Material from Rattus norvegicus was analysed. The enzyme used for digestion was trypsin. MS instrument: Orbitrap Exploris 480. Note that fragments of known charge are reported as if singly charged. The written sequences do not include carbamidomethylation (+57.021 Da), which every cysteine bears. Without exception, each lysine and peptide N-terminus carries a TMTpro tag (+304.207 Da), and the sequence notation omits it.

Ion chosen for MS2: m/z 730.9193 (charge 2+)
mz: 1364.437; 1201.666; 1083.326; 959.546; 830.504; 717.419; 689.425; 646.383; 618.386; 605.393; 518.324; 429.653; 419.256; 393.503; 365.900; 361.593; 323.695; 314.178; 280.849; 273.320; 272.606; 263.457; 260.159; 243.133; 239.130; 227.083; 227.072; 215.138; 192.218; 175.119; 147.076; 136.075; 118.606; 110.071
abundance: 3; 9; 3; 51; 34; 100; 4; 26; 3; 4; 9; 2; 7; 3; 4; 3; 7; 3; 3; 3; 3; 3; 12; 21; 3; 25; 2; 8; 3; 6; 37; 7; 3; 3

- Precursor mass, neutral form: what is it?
  Result 1459.824 Da; calc: (m/z − 1.00728) × 2.

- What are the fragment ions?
  y1 +Q at 147.076, y2 +L at 260.159, b1 +N at 419.256, b2 +V at 518.324, b3 +Q at 646.383, b4 +A at 717.419, b5 +L at 830.504, b6 +E at 959.546, b8 +IE at 1201.666, y2-NH3 at 243.133, a3 at 618.386, a4 at 689.425

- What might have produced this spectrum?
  {"NVQALEIELQ": "secure"}

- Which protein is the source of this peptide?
  Keratin, type I cytoskeletal 10 (KRT10, P13645, Homo sapiens), residues 371 to 380.

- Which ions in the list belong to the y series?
  y1 and y2.

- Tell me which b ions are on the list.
  b1, b2, b3, b4, b5, b6 and b8.